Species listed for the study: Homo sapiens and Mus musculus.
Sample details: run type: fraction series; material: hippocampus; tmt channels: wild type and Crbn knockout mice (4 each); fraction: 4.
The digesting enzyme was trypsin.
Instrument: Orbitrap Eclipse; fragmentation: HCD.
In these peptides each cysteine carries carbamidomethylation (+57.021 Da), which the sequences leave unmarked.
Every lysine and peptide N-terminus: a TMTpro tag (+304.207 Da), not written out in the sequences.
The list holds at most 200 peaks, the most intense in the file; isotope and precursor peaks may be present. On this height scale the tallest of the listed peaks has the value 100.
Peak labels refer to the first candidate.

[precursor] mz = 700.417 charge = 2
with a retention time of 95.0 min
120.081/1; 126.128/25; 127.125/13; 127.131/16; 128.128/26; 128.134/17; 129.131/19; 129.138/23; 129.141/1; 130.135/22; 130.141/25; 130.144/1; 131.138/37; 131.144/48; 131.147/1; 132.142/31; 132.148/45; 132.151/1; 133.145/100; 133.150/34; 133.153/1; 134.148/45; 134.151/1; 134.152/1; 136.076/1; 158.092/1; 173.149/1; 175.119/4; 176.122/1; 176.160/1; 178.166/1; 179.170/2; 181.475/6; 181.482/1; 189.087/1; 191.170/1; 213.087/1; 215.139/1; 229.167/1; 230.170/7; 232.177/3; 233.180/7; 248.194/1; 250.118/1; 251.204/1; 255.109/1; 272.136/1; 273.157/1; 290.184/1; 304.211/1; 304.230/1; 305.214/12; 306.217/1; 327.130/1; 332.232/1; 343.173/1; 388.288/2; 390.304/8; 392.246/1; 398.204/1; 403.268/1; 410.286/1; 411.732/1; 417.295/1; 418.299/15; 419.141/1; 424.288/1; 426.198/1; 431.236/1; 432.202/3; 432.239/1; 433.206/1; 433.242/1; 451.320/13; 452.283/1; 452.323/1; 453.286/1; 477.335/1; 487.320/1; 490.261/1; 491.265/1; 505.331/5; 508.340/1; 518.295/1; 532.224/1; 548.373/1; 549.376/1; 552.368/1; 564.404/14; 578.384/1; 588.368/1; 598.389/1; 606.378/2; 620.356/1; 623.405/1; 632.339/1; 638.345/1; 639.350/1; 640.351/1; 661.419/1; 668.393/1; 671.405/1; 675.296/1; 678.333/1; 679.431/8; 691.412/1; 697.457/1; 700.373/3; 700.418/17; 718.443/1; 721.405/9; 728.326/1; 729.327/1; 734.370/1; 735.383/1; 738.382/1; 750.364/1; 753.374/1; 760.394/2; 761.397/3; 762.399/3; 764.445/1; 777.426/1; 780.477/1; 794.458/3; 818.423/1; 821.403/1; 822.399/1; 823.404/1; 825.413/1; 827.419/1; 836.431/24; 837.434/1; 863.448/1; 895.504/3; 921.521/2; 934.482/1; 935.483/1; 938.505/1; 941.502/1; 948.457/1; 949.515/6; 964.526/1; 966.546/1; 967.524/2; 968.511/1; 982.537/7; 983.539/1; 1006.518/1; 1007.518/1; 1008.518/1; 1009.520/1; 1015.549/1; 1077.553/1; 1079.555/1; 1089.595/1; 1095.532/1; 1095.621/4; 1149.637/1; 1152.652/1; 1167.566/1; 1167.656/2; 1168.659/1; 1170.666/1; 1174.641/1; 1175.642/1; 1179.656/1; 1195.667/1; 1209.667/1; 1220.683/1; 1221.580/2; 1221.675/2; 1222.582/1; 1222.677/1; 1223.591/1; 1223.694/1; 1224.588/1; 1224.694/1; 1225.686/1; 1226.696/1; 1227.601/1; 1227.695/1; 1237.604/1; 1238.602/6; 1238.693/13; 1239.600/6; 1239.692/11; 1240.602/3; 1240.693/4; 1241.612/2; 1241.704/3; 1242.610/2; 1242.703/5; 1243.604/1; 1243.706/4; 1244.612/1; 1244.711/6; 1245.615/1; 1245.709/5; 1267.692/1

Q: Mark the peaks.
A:
451.320	y1 +K
564.404	y2 +L
679.431	y3 +D
794.458	y4 +D
895.504	y5 +T
982.537	y6 +S
418.299	b1 +L
505.331	b2 +S
606.378	b3 +T
721.405	b4 +D
836.431	b5 +D
949.515	b6 +L
661.419	y3-18
777.426	y4-17
964.526	y6-18
487.320	b2-18
588.368	b3-18
818.423	b5-18
390.304	a1
477.335	a2
578.384	a3
921.521	a6
691.412	p-18(2+)
700.418	p(2+)
189.087	ST internal
419.141	STDD internal
305.214	tag ion
126.128	reporter ion
127.125	reporter ion
127.131	reporter ion
128.128	reporter ion
128.134	reporter ion
129.131	reporter ion
129.138	reporter ion
129.141	reporter ion
130.135	reporter ion
130.141	reporter ion
130.144	reporter ion
131.138	reporter ion
131.144	reporter ion
131.147	reporter ion
132.142	reporter ion
132.148	reporter ion
132.151	reporter ion
133.145	reporter ion
133.150	reporter ion
133.153	reporter ion
134.148	reporter ion
134.151	reporter ion
134.152	reporter ion
306.217	tag ion 13C
452.323	y1 13C
837.434	b5 13C
983.539	y6 13C

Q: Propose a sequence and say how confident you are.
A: LSTDDLK
Confidence in the match: 98%

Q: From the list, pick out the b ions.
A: b1, b2, b3, b4, b5 and b6.

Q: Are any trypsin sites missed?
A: Zero.